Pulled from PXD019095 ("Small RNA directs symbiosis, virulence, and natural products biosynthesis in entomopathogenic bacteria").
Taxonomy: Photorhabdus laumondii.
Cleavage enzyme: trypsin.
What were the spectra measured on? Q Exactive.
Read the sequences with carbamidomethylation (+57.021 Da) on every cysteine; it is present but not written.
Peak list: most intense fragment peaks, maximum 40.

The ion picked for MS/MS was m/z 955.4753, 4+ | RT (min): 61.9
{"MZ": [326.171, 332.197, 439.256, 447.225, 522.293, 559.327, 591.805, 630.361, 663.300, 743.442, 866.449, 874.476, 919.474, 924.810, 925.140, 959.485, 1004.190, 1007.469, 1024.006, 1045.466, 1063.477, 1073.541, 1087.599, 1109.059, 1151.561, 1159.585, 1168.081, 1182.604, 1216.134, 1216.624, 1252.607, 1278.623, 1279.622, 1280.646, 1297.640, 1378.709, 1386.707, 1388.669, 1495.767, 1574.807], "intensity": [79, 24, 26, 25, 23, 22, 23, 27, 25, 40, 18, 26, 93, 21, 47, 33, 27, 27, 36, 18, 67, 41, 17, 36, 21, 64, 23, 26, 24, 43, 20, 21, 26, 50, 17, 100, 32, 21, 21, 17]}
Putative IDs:
* FLADTDM[+15.9949]GPVPVEITAVEGEHVVVDGNHMLAGQNLK: 0.99
Modifications: oxidation on M7; Mass error: +1.7 ppm; Intensity explained: 77%; Protein: Peptidyl-prolyl cis-trans isomerase (GPY51_12355, A0A6L9JK86); Taxon: Photorhabdus laumondii; Precursor neutral mass: 3817.872 Da
Peak labels: 1378.709 y(26)++ | 919.474 y(26)+++ | 326.171 PVE internal | 1063.477 b(10) | 1159.585 y(22)++ | 1280.646 y(24)++ | 1216.624 y(23)++ isotope | 1073.541 y(20)++ | 743.442 y(7) | 1109.059 y(21)++ | 1024.006 y(19)++ | 959.485 y(18)++ | 630.361 y(6) | 439.256 PVEI internal | 1279.622 y(12)-H2O | 1182.604 y(11) | 874.476 y(8) | 663.300 b(6) | 447.225 b(4) | 1216.134 y(23)++ | 332.197 b(3) | 591.805 y(11)++ | 522.293 PVPVE internal | 1495.767 y(14) | 866.449 y(16)++ | 1045.466 b(10)-H2O | 1297.640 y(12)